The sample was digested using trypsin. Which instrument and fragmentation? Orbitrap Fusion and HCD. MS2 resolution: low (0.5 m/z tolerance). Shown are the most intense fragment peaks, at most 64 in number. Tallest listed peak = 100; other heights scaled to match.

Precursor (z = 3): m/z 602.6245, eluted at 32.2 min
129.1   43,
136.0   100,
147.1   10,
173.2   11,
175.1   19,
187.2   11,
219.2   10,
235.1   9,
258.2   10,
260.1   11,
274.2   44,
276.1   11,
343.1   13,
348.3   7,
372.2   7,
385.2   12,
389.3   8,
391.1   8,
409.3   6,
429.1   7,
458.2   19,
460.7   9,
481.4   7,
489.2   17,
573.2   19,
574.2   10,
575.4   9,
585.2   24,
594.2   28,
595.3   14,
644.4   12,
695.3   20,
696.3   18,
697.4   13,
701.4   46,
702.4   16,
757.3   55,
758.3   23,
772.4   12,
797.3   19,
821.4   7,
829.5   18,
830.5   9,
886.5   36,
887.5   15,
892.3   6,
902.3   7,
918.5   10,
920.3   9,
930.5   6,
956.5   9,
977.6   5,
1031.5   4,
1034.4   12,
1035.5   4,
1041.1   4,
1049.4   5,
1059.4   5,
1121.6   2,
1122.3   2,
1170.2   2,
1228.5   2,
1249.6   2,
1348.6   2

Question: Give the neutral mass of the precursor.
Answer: 1804.852 Da, the result of (m/z minus 1.00728) times 3.

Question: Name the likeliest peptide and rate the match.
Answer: HVEGGGGYYGGAGADVLAR
Match probability: 0.99
Also possible: none

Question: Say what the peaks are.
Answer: 175.1 y1; 458.2 y4; 573.2 y5; 644.4 y6; 701.4 y7; 772.4 y8; 829.5 y9; 886.5 y10; 1049.4 y11; 594.2 b7; 757.3 b8; 920.3 b9; 460.7 b9²⁺; 489.2 b10²⁺; 1034.4 b11; 1348.6 b15; 1031.5 y11-H2O; 219.2 b2-H2O; 348.3 b3-H2O; 892.3 a9; 136.0 immonium Y; 595.3 b7 iso1; 702.4 y7 iso1; 758.3 b8 iso1; 830.5 y9 iso1; 887.5 y10 iso1; 1035.5 b11 iso1

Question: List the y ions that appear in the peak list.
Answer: y1, y4, y5, y6, y7, y8, y9, y10 and y11.

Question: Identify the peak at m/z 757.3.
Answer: m/z 757.3 is labelled b8, which refers to the first 8 residues (HVEGGGGY), charge 1+.